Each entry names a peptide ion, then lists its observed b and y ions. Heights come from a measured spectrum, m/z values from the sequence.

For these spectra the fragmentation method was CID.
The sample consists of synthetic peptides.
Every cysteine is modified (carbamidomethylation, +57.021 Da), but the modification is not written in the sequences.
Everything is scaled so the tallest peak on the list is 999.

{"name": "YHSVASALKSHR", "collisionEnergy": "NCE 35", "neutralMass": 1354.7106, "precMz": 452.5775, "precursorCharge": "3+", "peak_list": [[528.301, 999, "y10^2"], [301.130, 392, "b2"], [399.210, 150, "y3"], [484.785, 65, "y9^2"], [435.251, 64, "y8^2"], [175.119, 56, "y1"], [591.307, 55, "b11^2"], [527.305, 50, "y4"], [596.831, 46, "y11^2"], [640.389, 33, "y5"], [829.420, 29, "b8"], [716.336, 23, "b7"], [388.162, 23, "b3"], [320.698, 21, "y5^2"], [200.109, 20, "y3^2"], [312.178, 16, "y2"], [264.156, 9, "y4^2"], [244.119, 8, "b4^2"], [479.261, 8, "b9^2"], [798.458, 7, "y7"], [645.299, 7, "b6"], [356.217, 6, "y6^2"], [711.426, 5, "y6"], [869.495, 5, "y8"], [323.153, 2, "b6^2"], [957.515, 1, "b9"], [1055.596, 1, "y10"], [151.068, 1, "b2^2"]]}

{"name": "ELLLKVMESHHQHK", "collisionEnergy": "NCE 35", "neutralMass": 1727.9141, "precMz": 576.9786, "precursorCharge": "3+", "peak_list": [[791.912, 999, "b13^2"], [743.901, 761, "y12^2"], [687.359, 573, "y11^2"], [630.817, 518, "y10^2"], [566.769, 493, "y9^2"], [549.289, 445, "y4"], [517.235, 185, "y8^2"], [659.353, 129, "b11^2"], [956.549, 129, "b8"], [243.134, 116, "b2"], [696.465, 97, "b6"], [723.382, 93, "b12^2"], [686.348, 86, "y5"], [356.218, 82, "b3"], [348.736, 80, "b6^2"], [412.230, 71, "y3"], [451.715, 69, "y7^2"], [469.302, 63, "b4"], [773.380, 48, "y6"], [284.172, 48, "y2"], [343.678, 46, "y5^2"], [275.148, 39, "y4^2"], [1033.463, 30, "y8"], [590.823, 25, "b10^2"], [597.397, 24, "b5"], [414.257, 21, "b7^2"], [902.423, 20, "y7"], [827.506, 17, "b7"], [299.202, 16, "b5^2"], [478.778, 14, "b8^2"], [1043.581, 12, "b9"], [1132.532, 10, "y9"], [1180.639, 10, "b10"], [1260.627, 6, "y10"], [1373.711, 3, "y11"], [1445.757, 2, "b12"], [1317.698, 1, "b11"], [1486.795, 1, "y12"]]}

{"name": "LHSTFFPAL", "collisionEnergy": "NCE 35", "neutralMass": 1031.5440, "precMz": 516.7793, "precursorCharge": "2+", "peak_list": [[733.367, 999, "b6"], [300.192, 776, "y3"], [415.713, 330, "b7^2"], [901.457, 255, "b8"], [447.260, 176, "y4"], [586.298, 143, "b5"], [460.237, 18, "y8^2"], [203.139, 18, "y2"], [782.408, 15, "y7"], [439.230, 14, "b4"], [830.420, 13, "b7"], [251.150, 13, "b2"], [594.329, 10, "y5"], [367.187, 10, "b6^2"], [338.182, 10, "b3"], [695.376, 6, "y6"], [919.467, 3, "y8"]]}

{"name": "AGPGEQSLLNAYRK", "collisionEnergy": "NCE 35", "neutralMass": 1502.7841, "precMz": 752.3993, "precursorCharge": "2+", "peak_list": [[688.370, 999, "y12^2"], [964.557, 280, "y8"], [651.357, 242, "y5"], [1092.616, 206, "y9"], [716.881, 193, "y13^2"], [764.441, 191, "y6"], [877.525, 107, "y7"], [537.314, 102, "y4"], [412.183, 93, "b5"], [466.277, 77, "y3"], [853.441, 44, "b9"], [303.214, 37, "y2"], [740.357, 37, "b8"], [1278.680, 36, "y11"], [540.241, 34, "b6"], [1038.521, 29, "b11"], [611.333, 29, "y10^2"], [1221.659, 28, "y10"], [967.484, 22, "b10"], [639.844, 19, "y11^2"], [1375.733, 18, "y12"], [1201.585, 18, "b12"], [627.273, 15, "b7"], [283.140, 14, "b4"], [1357.686, 12, "b13"], [439.266, 2, "y7^2"], [226.119, 2, "b3"], [1432.754, 1, "y13"]]}

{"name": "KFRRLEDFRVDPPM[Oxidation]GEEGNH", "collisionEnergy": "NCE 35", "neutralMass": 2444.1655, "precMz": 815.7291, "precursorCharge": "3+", "peak_list": [[731.899, 999, "b11^2"], [983.389, 360, "y9"], [473.267, 43, "b7^2"], [750.830, 33, "y13^2"], [945.526, 29, "b7"], [902.470, 19, "b14^2"], [674.386, 13, "b10^2"], [1145.555, 11, "b19^2"], [1060.023, 10, "b17^2"], [701.457, 10, "b5"], [1500.654, 10, "y13"], [995.502, 5, "b16^2"], [624.852, 5, "b9^2"], [830.500, 4, "b6"], [415.753, 4, "b6^2"], [780.426, 3, "b12^2"], [1462.791, 3, "b11"], [456.184, 3, "y4"], [886.336, 3, "y8"], [642.248, 3, "y6"], [1088.534, 3, "b18^2"], [585.226, 3, "y5"], [929.407, 2, "y16^2"], [546.801, 2, "b8^2"], [432.272, 2, "b3"], [808.344, 2, "y14^2"], [588.373, 2, "b4"], [1007.458, 2, "y17^2"], [930.981, 1, "b15^2"], [677.296, 1, "y12^2"], [1159.043, 1, "y19^2"], [351.232, 1, "b5^2"], [872.865, 1, "y15^2"], [1098.416, 1, "y10"], [327.141, 1, "y3"], [1347.764, 1, "b10"], [549.711, 1, "y10^2"], [1092.595, 1, "b8"], [270.120, 1, "y2"], [294.690, 1, "b4^2"], [293.117, 1, "y5^2"], [395.145, 1, "y7^2"], [1197.484, 1, "y11"], [1615.681, 1, "y14"], [599.246, 1, "y11^2"], [1248.696, 1, "b9"]]}

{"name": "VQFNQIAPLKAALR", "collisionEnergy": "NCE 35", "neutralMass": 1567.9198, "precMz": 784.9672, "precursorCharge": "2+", "peak_list": [[839.546, 999, "y8"], [671.404, 817, "y12^2"], [671.456, 817, "y6"], [768.509, 789, "y7"], [952.630, 436, "y9"], [597.870, 201, "y11^2"], [1080.689, 159, "y10"], [1194.732, 152, "y11"], [1341.800, 149, "y12"], [735.433, 145, "y13^2"], [430.277, 140, "y4"], [617.304, 103, "b5"], [730.388, 74, "b6"], [558.372, 71, "y5"], [359.240, 64, "y3"], [1394.815, 62, "b13"], [801.425, 59, "b7"], [1210.694, 40, "b11"], [540.848, 38, "y10^2"], [489.246, 38, "b4"], [375.203, 36, "b3"], [228.134, 26, "b2"], [1281.731, 20, "b12"], [570.332, 20, "b10^2"], [1011.562, 15, "b9"], [288.203, 13, "y2"], [1139.657, 12, "b10"], [384.758, 10, "y7^2"], [641.369, 4, "b12^2"], [898.478, 4, "b8"], [420.277, 2, "y8^2"]]}

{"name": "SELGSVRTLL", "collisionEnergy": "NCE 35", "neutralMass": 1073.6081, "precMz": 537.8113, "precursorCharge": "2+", "peak_list": [[472.264, 999, "b9^2"], [745.457, 532, "y7"], [429.774, 428, "y8^2"], [858.541, 427, "y8"], [217.082, 306, "b2"], [502.335, 195, "y4"], [943.521, 173, "b9"], [601.403, 168, "y5"], [330.166, 151, "b3"], [688.435, 132, "y6"], [729.389, 119, "b7"], [830.437, 104, "b8"], [474.219, 72, "b5"], [387.187, 54, "b4"], [245.186, 48, "y2"], [573.288, 41, "b6"], [415.722, 37, "b8^2"], [346.234, 32, "y3"], [494.295, 17, "y9^2"], [365.198, 4, "b7^2"], [344.721, 3, "y6^2"], [373.232, 3, "y7^2"], [301.205, 1, "y5^2"]]}